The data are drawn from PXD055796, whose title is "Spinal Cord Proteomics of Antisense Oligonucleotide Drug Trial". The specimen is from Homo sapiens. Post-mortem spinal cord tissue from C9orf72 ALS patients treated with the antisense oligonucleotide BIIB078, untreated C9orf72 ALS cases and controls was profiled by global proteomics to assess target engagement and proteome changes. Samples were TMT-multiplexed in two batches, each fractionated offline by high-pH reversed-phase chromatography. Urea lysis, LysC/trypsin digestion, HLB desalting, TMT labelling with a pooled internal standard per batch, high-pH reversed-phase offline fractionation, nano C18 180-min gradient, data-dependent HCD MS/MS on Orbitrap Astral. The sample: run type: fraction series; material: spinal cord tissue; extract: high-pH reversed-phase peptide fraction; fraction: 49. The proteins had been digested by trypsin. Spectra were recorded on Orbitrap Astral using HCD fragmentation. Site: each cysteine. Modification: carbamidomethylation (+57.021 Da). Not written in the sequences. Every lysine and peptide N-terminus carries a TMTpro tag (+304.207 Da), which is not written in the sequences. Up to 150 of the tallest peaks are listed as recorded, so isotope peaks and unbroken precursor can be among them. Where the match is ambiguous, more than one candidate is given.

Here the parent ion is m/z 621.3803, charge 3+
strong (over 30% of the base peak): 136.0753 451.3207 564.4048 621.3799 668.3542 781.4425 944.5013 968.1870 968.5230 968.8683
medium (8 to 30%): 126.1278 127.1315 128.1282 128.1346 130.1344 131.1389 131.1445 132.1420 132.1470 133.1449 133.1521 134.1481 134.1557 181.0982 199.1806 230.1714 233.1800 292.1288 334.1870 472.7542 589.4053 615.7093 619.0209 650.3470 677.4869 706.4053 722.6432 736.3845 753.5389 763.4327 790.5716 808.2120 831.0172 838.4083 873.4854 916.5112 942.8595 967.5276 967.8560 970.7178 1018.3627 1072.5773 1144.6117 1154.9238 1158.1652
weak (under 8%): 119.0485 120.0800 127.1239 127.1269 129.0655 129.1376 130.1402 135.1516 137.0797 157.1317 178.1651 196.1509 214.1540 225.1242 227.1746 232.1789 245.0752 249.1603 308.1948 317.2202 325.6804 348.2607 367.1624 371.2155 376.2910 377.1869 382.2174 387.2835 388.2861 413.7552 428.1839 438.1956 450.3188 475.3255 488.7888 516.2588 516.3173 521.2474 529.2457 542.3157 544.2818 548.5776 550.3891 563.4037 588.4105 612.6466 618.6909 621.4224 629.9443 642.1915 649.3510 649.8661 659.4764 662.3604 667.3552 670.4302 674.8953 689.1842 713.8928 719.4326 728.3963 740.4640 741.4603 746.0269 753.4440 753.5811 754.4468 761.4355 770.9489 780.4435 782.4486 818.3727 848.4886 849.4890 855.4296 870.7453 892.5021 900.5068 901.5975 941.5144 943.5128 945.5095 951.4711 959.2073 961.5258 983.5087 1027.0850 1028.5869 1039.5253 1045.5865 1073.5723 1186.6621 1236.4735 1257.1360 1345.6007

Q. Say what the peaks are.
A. y1 +K = 451.3207; y2 +L = 564.4048; y3 +L = 677.4869; y4 +I = 790.5716; b3 +FDT = 668.3542; b4 +I = 781.4425; b5 +Y = 944.5013; y3-H2O = 659.4764; y5-NH3 = 901.5975; b3-H2O = 650.3470; b4-H2O = 763.4327; a4 = 753.4440; a5 = 916.5112; precursor-NH3^3 = 615.7093; precursor^3 = 621.3799; internal IL-CO = 199.1806; internal IL = 227.1746; internal YQ = 292.1288; imm F = 120.0800; imm Y = 136.0753; reporter = 126.1278; reporter = 127.1239; reporter = 127.1269; reporter = 127.1315; reporter = 128.1282; reporter = 128.1346; reporter = 129.1376; reporter = 130.1344; reporter = 130.1402; reporter = 131.1389; reporter = 131.1445; reporter = 132.1420; reporter = 132.1470; reporter = 133.1449; reporter = 133.1521; reporter = 134.1481; reporter = 134.1557; reporter = 135.1516; imm Y+i = 137.0797; b4+i = 782.4486; b5+i = 945.5095

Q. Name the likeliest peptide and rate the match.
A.
* FDTIYQILLK (0.99)

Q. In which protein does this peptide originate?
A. E3 ubiquitin/ISG15 ligase TRIM25 (TRIM25, Q14258), residues 274 to 283.

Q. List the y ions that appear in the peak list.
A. y1, y2, y3 and y4.